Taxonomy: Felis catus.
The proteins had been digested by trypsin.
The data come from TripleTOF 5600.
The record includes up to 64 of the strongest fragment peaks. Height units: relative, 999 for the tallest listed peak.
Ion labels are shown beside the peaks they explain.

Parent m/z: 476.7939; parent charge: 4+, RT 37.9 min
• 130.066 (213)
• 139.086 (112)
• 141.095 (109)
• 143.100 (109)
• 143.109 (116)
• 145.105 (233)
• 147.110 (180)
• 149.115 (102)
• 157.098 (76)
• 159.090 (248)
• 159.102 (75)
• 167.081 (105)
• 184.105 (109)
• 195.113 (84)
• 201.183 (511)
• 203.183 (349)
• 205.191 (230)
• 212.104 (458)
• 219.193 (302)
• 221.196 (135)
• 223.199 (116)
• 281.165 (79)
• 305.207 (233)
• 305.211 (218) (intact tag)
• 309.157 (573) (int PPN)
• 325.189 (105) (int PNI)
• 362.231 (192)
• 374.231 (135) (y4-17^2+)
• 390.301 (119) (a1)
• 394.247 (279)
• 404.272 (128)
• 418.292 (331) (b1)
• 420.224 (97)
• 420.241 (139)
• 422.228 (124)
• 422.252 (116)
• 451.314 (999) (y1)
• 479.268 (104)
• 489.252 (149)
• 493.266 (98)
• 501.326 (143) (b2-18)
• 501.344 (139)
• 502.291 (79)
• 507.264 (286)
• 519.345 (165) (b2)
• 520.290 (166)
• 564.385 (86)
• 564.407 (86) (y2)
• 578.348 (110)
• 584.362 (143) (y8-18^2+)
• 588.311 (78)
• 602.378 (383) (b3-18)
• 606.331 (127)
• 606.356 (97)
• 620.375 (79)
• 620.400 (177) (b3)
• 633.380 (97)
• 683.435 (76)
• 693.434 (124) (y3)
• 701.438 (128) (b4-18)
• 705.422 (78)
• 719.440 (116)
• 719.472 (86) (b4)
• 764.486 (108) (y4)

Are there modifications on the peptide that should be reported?
Yes, as follows: an iTRAQ 8-plex tag on the N-terminus and an iTRAQ 8-plex tag on K12.

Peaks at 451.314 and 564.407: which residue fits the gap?
Difference 113.093, in line with leucine or isoleucine (L/I) (residue mass 113.084).

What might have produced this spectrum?
[+304.2054]-LTTVPPNIAELK[+304.2054]
How sure: high
Competing matches: none